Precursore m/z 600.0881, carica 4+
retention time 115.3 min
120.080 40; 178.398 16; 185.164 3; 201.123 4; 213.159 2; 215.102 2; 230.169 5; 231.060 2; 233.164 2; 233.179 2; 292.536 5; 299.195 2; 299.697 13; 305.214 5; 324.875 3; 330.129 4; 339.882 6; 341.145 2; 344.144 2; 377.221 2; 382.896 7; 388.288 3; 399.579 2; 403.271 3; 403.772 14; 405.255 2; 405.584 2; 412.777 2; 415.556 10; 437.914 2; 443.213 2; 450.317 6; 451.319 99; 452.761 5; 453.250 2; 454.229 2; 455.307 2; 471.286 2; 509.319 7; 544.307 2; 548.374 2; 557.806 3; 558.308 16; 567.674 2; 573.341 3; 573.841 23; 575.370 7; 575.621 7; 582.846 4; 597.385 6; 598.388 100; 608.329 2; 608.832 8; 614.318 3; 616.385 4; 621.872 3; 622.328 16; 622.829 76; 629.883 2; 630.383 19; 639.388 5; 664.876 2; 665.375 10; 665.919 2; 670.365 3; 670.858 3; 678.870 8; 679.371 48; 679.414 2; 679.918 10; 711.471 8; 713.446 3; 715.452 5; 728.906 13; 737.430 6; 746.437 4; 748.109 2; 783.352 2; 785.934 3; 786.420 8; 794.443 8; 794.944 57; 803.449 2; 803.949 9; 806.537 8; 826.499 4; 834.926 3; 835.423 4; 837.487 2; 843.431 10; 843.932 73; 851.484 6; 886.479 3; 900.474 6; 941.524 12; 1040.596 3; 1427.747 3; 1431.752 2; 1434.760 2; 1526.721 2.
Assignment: [+304.2071]-K[+304.2071]S[+79.9663]PNELVDDLFK[+304.2071], 99%
Mods: a TMTpro tag on the N-terminus, a TMTpro tag on K1, phosphorylation on S2 and a TMTpro tag on K12
Chemical formula: C87[13C]21H177N18[15N]6O33P
Monoisotopic mass: 2396.3174 Da
Share of listed intensity explained: 74%
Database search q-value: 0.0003
Observed mass: 2396.323 Da
Order not fixed by the main ion series: K1-S2, P3-N4
Interpreted peaks: [(120.080, "imm F"), (185.164, "internal LV-28"), (213.159, "internal LV"), (215.102, "internal VD"), (231.060, "internal DD"), (299.697, "y2^2"), (305.214, "cleaved tag"), (330.129, "internal VDD"), (341.145, "internal PNE"), (344.144, "internal DDL"), (403.772, "b2-98^2"), (443.213, "internal LVDD"), (451.319, "y1"), (452.761, "b2^2"), (454.229, "internal PNEL"), (509.319, "b4-98^2"), (558.308, "b4^2"), (573.841, "b5-98^2"), (598.388, "y2"), (614.318, "b5-17^2"), (622.829, "b5^2"), (630.383, "b6-98^2"), (670.365, "b6-18^2"), (670.858, "b6-17^2"), (679.371, "b6^2"), (679.918, "b7-98^2"), (711.471, "y3"), (728.906, "b7^2"), (737.430, "b8-98^2"), (786.420, "b8^2"), (794.944, "b9-98^2"), (806.537, "b2-98"), (826.499, "y4"), (834.926, "b9-18^2"), (835.423, "b9-17^2"), (843.932, "b9^2"), (851.484, "b10-98^2"), (900.474, "b10^2"), (941.524, "y5"), (1040.596, "y6")]

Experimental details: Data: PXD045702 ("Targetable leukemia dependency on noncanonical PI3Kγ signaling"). Taxon: Homo sapiens. Recorded for this sample: extract: phosphopeptide enrichment (Fe-NTA). Digestion enzyme: trypsin. Spectra were recorded on Orbitrap Fusion Lumos using HCD fragmentation.